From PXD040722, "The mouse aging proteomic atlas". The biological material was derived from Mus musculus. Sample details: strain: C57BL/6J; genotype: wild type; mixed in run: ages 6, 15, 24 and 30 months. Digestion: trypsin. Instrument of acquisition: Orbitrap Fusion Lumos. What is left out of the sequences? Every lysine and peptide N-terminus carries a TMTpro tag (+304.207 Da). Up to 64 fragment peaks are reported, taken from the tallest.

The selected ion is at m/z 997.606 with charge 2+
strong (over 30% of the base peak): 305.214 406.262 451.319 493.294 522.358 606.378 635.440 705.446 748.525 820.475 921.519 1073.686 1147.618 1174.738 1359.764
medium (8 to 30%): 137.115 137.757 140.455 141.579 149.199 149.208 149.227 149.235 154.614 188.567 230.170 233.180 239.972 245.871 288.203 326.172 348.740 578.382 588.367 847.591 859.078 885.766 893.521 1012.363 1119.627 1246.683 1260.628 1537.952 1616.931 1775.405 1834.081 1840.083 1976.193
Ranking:
1. TSIVDTPEVILAK - 0.99
Modified residues: only the fixed ones
Matched intensity: 70%
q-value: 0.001
Organism: Mus musculus
Order not fixed by the main ion series: P7-E8
Explained peaks: 451.319 y1; 522.358 y2; 635.440 y3; 748.525 y4; 847.591 y5; 1073.686 y7; 1174.738 y8; 406.262 b1; 493.294 b2; 606.378 b3; 705.446 b4; 820.475 b5; 921.519 b6; 1147.618 b8; 1246.683 b9; 1359.764 b10; 588.367 b3-H2O; 578.382 a3; 893.521 a6; 1119.627 a8; 326.172 int(PEV); 305.214 whole tag